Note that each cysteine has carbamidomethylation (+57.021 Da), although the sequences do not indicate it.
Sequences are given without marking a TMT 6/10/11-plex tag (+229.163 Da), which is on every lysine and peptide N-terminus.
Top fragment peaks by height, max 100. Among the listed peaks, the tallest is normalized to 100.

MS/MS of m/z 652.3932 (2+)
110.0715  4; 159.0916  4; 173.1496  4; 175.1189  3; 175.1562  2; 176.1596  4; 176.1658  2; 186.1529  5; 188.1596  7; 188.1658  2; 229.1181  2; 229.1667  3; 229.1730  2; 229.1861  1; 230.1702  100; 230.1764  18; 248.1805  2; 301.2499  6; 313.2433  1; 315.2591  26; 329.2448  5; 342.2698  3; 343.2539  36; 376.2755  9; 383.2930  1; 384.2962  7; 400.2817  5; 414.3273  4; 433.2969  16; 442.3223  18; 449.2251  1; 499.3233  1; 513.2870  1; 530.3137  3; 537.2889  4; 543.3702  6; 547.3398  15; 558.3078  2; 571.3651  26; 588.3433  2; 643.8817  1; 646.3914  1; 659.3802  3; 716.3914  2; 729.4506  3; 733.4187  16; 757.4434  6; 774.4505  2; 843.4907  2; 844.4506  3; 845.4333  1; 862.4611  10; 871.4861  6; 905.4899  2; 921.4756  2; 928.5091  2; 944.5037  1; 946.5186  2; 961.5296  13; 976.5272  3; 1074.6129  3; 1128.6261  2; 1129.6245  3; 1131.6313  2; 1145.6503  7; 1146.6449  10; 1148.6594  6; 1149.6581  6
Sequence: IVEWNGK
Estimated confidence: secure
Mods: only the fixed ones
Elemental formula: C55[13C]8H100N12[15N]2O15
Monoisotopic mass: 1302.7702 Da
Share of listed intensity explained: 68%
Bond coverage: 6 of 6
From protein: Lysosome membrane protein 2 (SCARB2, Q14108)
Taxon: Homo sapiens
Matched peaks:
| m/z | ion |
|---|---|
| 230.17 | intact tag |
| 343.25 | b1 |
| 315.26 | a1 |
| 571.37 | b3 |
| 442.32 | b2 |
| 433.30 | y2 |
| 733.42 | y4 |
| 547.34 | y3 |
| 961.53 | y6 |
| 862.46 | y5 |
| 376.28 | y1 |
| 871.49 | b5 |
| 757.44 | b4 |
| 543.37 | a3 |
| 414.33 | a2 |
| 159.09 | imm(W) |
| 729.45 | a4 |
| 844.45 | y5-18 |
| 530.31 | y3-17 |
| 716.39 | y4-17 |
| 843.49 | a5 |
| 928.51 | b6 |
| 229.12 | internal VE |
| 845.43 | y5-17 |
| 944.50 | y6-17 |
| 643.88 | prec-17(2+) |

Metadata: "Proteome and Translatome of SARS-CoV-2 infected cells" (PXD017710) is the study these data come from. Source species: Homo sapiens. The proteins were cleaved with trypsin. Instrument and fragmentation method: Q Exactive HF, HCD.